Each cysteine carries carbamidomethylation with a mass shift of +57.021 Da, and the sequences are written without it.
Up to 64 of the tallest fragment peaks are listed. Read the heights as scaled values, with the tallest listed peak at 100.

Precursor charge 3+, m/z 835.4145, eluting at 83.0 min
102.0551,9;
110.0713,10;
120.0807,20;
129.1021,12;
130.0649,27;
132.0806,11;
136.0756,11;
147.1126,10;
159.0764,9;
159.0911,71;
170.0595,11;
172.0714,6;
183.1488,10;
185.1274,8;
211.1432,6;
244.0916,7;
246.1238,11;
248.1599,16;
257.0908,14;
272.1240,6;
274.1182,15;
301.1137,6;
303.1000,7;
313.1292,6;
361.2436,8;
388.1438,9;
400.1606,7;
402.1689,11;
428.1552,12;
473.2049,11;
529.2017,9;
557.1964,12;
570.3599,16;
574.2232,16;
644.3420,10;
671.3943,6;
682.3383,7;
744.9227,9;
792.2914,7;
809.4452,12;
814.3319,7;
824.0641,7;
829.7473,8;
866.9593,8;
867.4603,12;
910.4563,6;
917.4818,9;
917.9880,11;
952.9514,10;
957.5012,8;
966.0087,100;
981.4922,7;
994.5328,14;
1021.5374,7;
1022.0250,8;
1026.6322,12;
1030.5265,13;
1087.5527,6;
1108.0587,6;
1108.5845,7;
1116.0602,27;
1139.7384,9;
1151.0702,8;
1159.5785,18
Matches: {"WSGNEPTDEFSDLPLRVAEITK": 0.99}
Modifications: none | Calculated mass: 2503.2231 Da | Backbone bonds with an ion: 15 of 21 | Taxon: Homo sapiens
Explained peaks: 102.06 (imm(E)) | 120.08 (imm(F)) | 129.10 (y1-H2O) | 147.11 (y1) | 159.09 (imm(W)) | 172.07 (GN internal) | 183.15 (LP-CO internal) | 211.14 (LP internal) | 244.09 (NE internal) | 246.12 (a2) | 248.16 (y2) | 274.12 (b2) | 301.11 (GNE internal) | 313.13 (b3-H2O) | 361.24 (y3) | 388.14 (SGNE internal) | 428.16 (b4-NH3) | 557.20 (b5-NH3) | 570.36 (y10^2) | 574.22 (b5) | 671.39 (y12^2) | 744.92 (y13^2) | 809.45 (y14^2) | 866.96 (y15^2) | 867.46 (y15^2 M+1) | 917.48 (y16^2) | 917.99 (y16^2 M+1) | 957.50 (y17-NH3^2) | 966.01 (y17^2) | 1022.03 (y18-NH3^2) | 1026.63 (y9) | 1030.53 (y18^2) | 1087.55 (y19^2) | 1116.06 (y20^2) | 1151.07 (y21-NH3^2) | 1159.58 (y21^2)

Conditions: Taxon: Homo sapiens. The sample: extract: whole proteome; method: triplex SILAC (light/medium/heavy), basic reversed-phase fractionation, Q Exactive; silac mix: light lenalidomide 1 uM, medium lenalidomide 10 uM, heavy DMSO; fraction: 10. The proteins were cleaved with trypsin. Fragment ions were generated by HCD.